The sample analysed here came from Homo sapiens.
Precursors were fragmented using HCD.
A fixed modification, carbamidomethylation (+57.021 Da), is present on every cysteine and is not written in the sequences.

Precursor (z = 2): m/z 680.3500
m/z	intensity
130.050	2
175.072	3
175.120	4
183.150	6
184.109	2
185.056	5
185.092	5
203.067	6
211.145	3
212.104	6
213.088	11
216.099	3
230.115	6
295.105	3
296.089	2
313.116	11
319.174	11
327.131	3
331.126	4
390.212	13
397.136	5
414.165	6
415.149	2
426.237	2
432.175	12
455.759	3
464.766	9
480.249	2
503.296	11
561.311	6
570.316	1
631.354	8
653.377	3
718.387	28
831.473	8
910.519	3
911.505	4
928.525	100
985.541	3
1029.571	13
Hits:
#1 DSQTPLSQLASGR (99%)
Theoretical neutral mass: 1358.6790 Da; Intensity explained: 87%; Bond coverage: 10 of 12; Taxon: Homo sapiens; Residues the ladder does not order: D1-S2, S11-G12
Fragment ions: 175.120 (y1+) | 319.174 (y3+) | 390.212 (y4+) | 503.296 (y5+) | 631.354 (y6+) | 718.387 (y7+) | 831.473 (y8+) | 928.525 (y9+) | 464.766 (y9++) | 1029.571 (y10+) | 203.067 (b2+) | 331.126 (b3+) | 432.175 (b4+) | 910.519 (y9-H2O+) | 911.505 (y9-NH3+) | 455.759 (y9-H2O++) | 570.316 (y11-H2O++) | 185.056 (b2-H2O+) | 313.116 (b3-H2O+) | 414.165 (b4-H2O+) | 415.149 (b4-NH3+) | 175.072 (a2+) | 183.150 (PL-CO internal) | 211.145 (PL internal) | 212.104 (QT-H2O internal) | 216.099 (SQ internal) | 230.115 (QT internal) | 426.237 (PLSQ internal)